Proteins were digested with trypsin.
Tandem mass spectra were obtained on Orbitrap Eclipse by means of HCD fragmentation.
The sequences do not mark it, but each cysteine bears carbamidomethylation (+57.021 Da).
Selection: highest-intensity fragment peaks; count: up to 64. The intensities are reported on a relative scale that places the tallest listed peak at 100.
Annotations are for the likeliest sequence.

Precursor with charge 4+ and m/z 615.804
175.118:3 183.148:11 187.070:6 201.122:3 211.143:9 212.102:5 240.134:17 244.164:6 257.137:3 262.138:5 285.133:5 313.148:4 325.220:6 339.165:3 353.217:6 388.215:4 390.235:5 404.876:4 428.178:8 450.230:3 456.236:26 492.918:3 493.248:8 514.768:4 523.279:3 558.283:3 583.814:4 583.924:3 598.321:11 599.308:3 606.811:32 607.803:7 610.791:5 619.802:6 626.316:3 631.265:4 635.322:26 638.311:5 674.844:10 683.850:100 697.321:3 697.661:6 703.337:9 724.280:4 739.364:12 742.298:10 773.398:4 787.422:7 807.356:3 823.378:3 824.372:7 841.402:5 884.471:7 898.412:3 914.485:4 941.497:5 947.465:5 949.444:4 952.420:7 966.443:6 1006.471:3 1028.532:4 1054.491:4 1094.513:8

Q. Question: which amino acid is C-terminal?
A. Lysine, i.e. K.

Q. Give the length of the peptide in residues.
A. 25 residues long.

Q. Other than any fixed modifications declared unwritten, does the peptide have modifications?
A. No, there is none to report.

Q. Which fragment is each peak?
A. 183.148 PL-CO internal; 187.070 GE internal; 211.143 PL internal; 212.102 PN internal; 240.134 b3; 262.138 y2; 313.148 PNT internal; 325.220 a4; 339.165 PGPS internal; 353.217 b4; 390.235 y3; 404.876 y12+++; 428.178 PNTD internal; 456.236 y14+++; 514.768 y10++; 558.283 y11++; 606.811 y12++; 626.316 y13-H2O++; 635.322 y13++; 638.311 PLPNTD internal; 674.844 y14-H2O++; 683.850 y14++; 703.337 y21+++; 739.364 y15-NH3++; 787.422 y7; 884.471 y8; 898.412 y18++; 941.497 y9; 966.443 b10; 1028.532 y10; 1054.491 y21++; 1094.513 b11

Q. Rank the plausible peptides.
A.
- AAPLPNTDGEQPGPSSGPPGKDKDK (0.99)